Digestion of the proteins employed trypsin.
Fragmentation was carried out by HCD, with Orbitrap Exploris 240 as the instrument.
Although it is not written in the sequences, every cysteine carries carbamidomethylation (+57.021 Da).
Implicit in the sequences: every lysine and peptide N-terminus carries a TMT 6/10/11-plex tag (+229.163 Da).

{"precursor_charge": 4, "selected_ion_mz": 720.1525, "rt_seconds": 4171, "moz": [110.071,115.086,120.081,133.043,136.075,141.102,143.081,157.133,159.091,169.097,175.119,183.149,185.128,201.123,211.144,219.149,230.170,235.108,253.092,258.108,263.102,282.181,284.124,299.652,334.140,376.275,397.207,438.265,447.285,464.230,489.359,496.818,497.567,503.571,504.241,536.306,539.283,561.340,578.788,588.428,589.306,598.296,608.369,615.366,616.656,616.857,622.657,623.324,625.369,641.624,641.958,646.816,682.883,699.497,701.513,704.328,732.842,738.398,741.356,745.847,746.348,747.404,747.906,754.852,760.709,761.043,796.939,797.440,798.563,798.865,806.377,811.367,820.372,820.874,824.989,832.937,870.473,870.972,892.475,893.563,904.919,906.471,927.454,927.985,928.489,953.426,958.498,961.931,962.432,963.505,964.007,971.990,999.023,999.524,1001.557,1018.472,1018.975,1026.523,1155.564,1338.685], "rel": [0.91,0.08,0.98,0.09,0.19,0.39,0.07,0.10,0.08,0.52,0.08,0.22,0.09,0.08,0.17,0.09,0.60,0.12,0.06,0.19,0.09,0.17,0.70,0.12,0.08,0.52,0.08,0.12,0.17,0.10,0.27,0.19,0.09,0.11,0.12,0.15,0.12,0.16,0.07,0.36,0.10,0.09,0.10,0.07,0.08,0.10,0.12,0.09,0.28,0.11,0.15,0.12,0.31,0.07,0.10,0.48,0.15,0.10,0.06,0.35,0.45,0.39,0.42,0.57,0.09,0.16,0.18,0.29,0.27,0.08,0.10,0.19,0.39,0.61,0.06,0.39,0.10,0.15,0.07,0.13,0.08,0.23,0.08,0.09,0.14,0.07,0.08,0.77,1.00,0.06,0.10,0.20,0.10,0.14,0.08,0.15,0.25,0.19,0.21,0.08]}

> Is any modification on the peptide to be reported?
No reportable modification.

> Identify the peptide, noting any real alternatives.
{"GSLQFEDKWDFMHPIVLK": "99%"}

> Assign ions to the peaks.
120.081	imm(F)
110.071	imm(H)
230.170	cleaved tag
376.275	y1
832.937	b10(2+)
588.428	y3
798.563	y5
489.359	y2
906.471	b11(2+)
971.990	b12(2+)
701.513	y4
159.091	imm(W)
615.366	b4

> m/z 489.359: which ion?
The peak at m/z 489.359 is the ion y2, which here means the last 2 residues (LK), charge 1+.